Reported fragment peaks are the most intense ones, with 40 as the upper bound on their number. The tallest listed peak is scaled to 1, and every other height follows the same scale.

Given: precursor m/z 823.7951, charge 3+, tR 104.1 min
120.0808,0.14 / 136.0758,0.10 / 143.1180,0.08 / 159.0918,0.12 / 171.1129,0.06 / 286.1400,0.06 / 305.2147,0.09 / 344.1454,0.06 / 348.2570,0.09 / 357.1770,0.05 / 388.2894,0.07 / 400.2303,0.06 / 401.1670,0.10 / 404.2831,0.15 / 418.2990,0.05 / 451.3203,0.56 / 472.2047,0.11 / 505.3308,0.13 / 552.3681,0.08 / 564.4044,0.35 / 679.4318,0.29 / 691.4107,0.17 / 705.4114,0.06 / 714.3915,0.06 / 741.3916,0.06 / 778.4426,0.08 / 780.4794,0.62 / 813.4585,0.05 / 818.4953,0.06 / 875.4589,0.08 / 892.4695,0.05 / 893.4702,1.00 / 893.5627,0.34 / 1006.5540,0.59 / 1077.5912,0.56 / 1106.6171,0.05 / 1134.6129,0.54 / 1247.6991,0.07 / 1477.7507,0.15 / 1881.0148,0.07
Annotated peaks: [(451.3203, "y(1)+"), (564.4044, "y(2)+"), (679.4318, "y(3)+"), (780.4794, "y(4)+"), (893.5627, "y(5)+"), (404.2831, "b(1)+"), (505.3308, "b(2)+"), (691.4107, "b(3)+"), (778.4426, "b(4)+"), (893.4702, "b(5)+"), (1006.5540, "b(6)+"), (1077.5912, "b(7)+"), (1134.6129, "b(8)+"), (1247.6991, "b(9)+"), (1477.7507, "b(11)+"), (875.4589, "b(5)-H2O+"), (1106.6171, "a(8)+"), (143.1180, "internal-GL-CO"), (171.1129, "internal-GL"), (286.1400, "internal-GLD"), (344.1454, "internal-LDD"), (357.1770, "internal-DIAG"), (401.1670, "internal-GLDD"), (159.0918, "W immonium"), (305.2147, "intact tag")]
Peptide call: [TMTpro]-VTWSDIAGLDDVITDLK[TMTpro] 99%
Monoisotopic mass: 2468.3660 Da
Error: -1.0 ppm
Bond coverage: 15 of 16
Protein match: Outer mitochondrial transmembrane helix translocase (Atad1, Q505J9)
Taxon: Rattus norvegicus
Precursor neutral mass: 2468.363 Da
Order taken from the database: none

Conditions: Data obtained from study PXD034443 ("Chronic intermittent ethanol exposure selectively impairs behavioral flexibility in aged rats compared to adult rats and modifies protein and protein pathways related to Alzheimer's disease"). The sample was obtained from Rattus norvegicus. Sample details: material: hippocampus; time: aged (70 weeks old at start); tmt mix: ethanol gavage and water gavage rats; fraction: 3. The proteins were cleaved with trypsin. These spectra were measured on Q Exactive HF.